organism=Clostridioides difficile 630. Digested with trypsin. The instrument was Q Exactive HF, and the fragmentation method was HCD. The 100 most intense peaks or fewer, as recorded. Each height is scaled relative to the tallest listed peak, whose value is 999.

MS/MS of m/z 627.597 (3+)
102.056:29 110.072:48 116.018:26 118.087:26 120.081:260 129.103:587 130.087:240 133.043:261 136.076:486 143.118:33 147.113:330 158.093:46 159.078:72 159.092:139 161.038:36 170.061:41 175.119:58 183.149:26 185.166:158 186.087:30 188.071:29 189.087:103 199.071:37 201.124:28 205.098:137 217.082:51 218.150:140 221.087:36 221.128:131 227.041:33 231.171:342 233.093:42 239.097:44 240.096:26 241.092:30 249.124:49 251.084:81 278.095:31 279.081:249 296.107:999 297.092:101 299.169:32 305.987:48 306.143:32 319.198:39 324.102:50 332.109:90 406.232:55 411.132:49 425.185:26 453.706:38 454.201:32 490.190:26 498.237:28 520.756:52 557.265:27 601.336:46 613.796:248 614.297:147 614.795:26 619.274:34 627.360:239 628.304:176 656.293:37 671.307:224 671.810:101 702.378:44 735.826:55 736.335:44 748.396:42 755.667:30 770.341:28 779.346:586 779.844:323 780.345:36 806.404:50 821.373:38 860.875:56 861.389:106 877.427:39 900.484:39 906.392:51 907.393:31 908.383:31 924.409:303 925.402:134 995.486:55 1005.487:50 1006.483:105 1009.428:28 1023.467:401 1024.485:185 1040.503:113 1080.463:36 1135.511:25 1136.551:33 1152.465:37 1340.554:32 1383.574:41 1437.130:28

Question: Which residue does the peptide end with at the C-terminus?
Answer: Lysine [K].

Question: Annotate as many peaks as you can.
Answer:
y1 +K: 147.113
y2 +A: 218.150
y3 +T: 319.198
y4 +S: 406.232
y7 +RGE: 748.396
y9 +YE: 1040.503
y9++: 520.756
y10++ +W: 613.796
y11++ +D: 671.307
y12++ +E: 735.826
y13++ +S: 779.346
y14++ +Y: 860.875
b2 +C(+57.02)Y: 324.102
b3 +S: 411.132
y1-H2O: 129.103
y1-NH3: 130.087
y2-NH3: 201.124
y9-NH3: 1023.467
y13-H2O++: 770.341
a1: 133.043
a2: 296.107
internal-ST: 189.087
internal-SE-H2O: 199.071
internal-SE: 217.082
internal-SED: 332.109
imm E: 102.056
imm Y: 136.076
imm W: 159.092
y10++ isotope: 614.297
y10++ 2nd isotope: 614.795
y11++ isotope: 671.810
y12++ isotope: 736.335
y13++ isotope: 779.844
y13++ 2nd isotope: 780.345

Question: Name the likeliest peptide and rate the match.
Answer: C(+57.02)YSEDWYERGESTAK
Confidence: 0.99
Close rivals: none close

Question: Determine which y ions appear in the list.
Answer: y1, y2, y3, y4, y7, y9, y10, y11, y12, y13 and y14.